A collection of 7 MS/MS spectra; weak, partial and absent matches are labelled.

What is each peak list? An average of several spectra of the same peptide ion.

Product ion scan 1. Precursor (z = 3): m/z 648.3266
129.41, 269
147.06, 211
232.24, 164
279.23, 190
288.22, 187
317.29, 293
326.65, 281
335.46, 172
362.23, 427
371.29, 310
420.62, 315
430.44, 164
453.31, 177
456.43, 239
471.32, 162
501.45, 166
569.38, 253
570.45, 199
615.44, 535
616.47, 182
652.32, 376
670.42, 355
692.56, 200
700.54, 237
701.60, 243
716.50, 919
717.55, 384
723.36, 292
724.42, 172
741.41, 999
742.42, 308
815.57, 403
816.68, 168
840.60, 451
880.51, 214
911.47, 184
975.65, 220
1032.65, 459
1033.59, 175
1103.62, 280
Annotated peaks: y1 = 147.06, y3 = 317.29, y4 = 430.44, y5 = 501.45, y7 = 615.44, y8 = 716.50, y9 = 815.57, y10 = 975.65, y11 = 1032.65, y12 = 1103.62, b5 = 569.38, b6 = 670.42, b7 = 741.41, b7++ = 371.29, b8++ = 420.62, b9 = 911.47, b9++ = 456.43, b6-H2O = 652.32, b7-H2O = 723.36, b8 or b18-H2O++ = 840.60, y7 iso1 = 616.47, y8 iso1 = 717.55, b7-H2O iso1 = 724.42, b7 iso1 = 742.42, y9 iso1 = 816.68, y11 iso1 = 1033.59
Call: HDTTNTAVAGC[Carbamidomethyl]VTGGALAVK [99%]
Elemental formula: C80H135N25O29S; Order not shown by the fragments: H1-N5, A18-V19

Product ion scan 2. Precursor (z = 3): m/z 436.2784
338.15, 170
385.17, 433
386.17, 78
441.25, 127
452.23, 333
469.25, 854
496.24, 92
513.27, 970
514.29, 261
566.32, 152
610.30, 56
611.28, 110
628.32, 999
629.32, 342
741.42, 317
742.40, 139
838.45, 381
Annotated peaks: y4 = 513.27, y5 = 628.32, y6 = 741.42, y7 = 838.45, b4 = 469.25, b5 = 566.32, y4-NH3 = 496.24, y5-H2O = 610.30, y5-NH3 = 611.28, b3-H2O = 338.15, b4-NH3 = 452.23, a4 = 441.25, y4 iso1 = 514.29, y5 iso1 = 629.32, y6 iso1 = 742.40
Call: KNLLPLDLRPK [90%]
Elemental formula: C60H107N17O15; Order not shown by the fragments: K1-L4, L8-K11

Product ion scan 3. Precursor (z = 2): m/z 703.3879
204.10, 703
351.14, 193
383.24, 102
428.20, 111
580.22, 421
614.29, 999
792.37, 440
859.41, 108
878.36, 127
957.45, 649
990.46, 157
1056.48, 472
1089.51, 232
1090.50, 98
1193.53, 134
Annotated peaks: y2 = 204.10, y6 = 614.29, y9 = 957.45, y10 = 1056.48, y11 = 1193.53, b7 = 792.37, b10 = 1089.51, y4-H2O = 428.20, b10 iso1 = 1090.50
Call: IVHVDIDPAEIGK [99%]
Elemental formula: C63H104N16O20; Species: Zea mays; Order not shown by the fragments: I1-V2, D5-D7, P8-E10, G12-K13

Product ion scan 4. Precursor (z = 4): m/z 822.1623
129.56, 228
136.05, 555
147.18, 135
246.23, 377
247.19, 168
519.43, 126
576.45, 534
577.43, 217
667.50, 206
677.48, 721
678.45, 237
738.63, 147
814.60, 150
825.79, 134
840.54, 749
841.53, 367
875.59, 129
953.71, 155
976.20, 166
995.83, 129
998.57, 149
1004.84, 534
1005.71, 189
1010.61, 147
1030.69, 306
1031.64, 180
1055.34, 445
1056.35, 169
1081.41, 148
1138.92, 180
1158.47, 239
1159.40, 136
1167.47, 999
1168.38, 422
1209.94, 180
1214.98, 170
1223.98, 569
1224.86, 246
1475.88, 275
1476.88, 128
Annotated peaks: y1 = 147.18, y2 = 246.23, y5 = 519.43, y6 = 576.45, y7 = 677.48, y8 = 840.54, y9 = 953.71, y10 = 1010.61, y19++ = 976.20, y20++ = 1004.84, y21++ = 1055.34, b6 = 667.50, b7 = 814.60, b9 = 1030.69, b15++ = 825.79, b20++ = 1081.41, b21++ = 1138.92, b22++ = 1167.47, b23++ = 1223.98, y20-H2O++ = 995.83, b14-H2O = 1475.88, b14-H2O++ = 738.63, b23-H2O++ = 1214.98, Y immonium = 136.05, y6 iso1 = 577.43, y7 iso1 = 678.45, y8 iso1 = 841.53, b9 iso1 = 1031.64
Call: KPLSQIFSEFTGGTRPVEGEDGLYTGTGDVK [99%]
Elemental formula: C145H225N37O50; Order not shown by the fragments: K1-I6, S8-E9, G13-R15, P16-E20, T27-D29

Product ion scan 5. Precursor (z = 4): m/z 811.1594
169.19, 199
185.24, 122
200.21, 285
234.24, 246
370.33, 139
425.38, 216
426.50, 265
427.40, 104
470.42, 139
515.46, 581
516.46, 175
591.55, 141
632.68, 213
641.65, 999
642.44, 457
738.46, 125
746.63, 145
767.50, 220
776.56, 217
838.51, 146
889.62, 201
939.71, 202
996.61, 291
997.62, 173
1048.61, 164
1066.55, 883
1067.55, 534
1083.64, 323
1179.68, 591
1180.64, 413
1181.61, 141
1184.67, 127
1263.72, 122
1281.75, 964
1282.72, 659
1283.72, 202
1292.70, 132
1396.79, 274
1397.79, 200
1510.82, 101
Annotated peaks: y2 = 234.24, y5 = 515.46, y7 = 767.50, y8 = 838.51, y9++ = 470.42, y10 = 996.61, y11 = 1083.64, y12 = 1184.67, y13 = 1281.75, y13++ = 641.65, y14 = 1396.79, b10 = 1066.55, b11 = 1179.68, b12 = 1292.70, y13-H2O = 1263.72, b10-H2O = 1048.61, b14++ or y15-H2O++ = 746.63, y9 or y27+++ = 939.71, y5 iso1 = 516.46, y10 iso1 = 997.62, b10 iso1 = 1067.55, b11 iso1 = 1180.64, y13 iso1 = 1282.72, y14 iso1 = 1397.79
Call: GAC[Carbamidomethyl]HSEIPVDIIAQLQLDPTSGTADHPAISK [99%]
Elemental formula: C139H225N39O48S; Order not shown by the fragments: G1-D10, A13-L17, D25-H26, P27-I29, S30-K31

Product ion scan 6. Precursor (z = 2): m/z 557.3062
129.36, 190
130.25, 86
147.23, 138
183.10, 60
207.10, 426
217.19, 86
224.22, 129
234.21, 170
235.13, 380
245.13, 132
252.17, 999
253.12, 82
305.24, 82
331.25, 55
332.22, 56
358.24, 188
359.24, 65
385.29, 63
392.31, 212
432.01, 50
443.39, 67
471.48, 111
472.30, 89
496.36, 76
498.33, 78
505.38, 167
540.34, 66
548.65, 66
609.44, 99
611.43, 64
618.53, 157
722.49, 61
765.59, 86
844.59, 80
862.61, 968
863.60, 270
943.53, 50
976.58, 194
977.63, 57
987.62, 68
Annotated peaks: y1 = 147.23, y3 = 305.24, y4 = 392.31, y5 = 505.38, y6 = 618.53, y7 = 765.59, y8 = 862.61, y9 = 976.58, b2 = 252.17, b4 = 496.36, b5 = 609.44, b6 = 722.49, y2-NH3 = 217.19, y8-H2O = 844.59, b2-NH3 = 235.13, b3-H2O = 331.25, b3-NH3 = 332.22, a2 = 224.22, y2 or b2-H2O = 234.21, y8 iso1 = 863.60, y9 iso1 = 977.63
Call: HNPFLLSASK [99%]
Elemental formula: C51H80N14O14; Order not shown by the fragments: A8-S9

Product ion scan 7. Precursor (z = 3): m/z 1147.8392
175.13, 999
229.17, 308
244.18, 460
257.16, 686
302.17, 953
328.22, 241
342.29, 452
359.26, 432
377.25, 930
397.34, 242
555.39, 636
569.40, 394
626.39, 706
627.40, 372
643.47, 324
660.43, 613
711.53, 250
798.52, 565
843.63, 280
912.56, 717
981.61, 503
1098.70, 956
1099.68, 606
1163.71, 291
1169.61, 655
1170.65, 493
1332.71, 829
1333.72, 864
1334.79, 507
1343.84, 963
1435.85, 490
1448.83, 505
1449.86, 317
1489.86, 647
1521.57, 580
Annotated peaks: y1 = 175.13, y3 = 377.25, y6 = 660.43, y8 = 912.56, y10 = 1169.61, y11 = 1332.71, y23++ = 1343.84, y25++ = 1435.85, y27++ = 1521.57, b3 = 302.17, b7 = 643.47, b7-NH3 = 626.39, y19++ or y9 = 1098.70, b7-NH3 iso1 = 627.40, y10 iso1 = 1170.65, y11 iso1 = 1333.72
Call: GLMVGNALMDDETDQTGM[Oxidation]VDYAWDHAVISDR [50%]; else GLMVGNALM[Oxidation]DDETDQTGMVDYAWDHAVISDR [35%]

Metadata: Sample origin: Zea mays. Ions fragmented via HCD. Fragment m/z values are accurate only to about 0.5.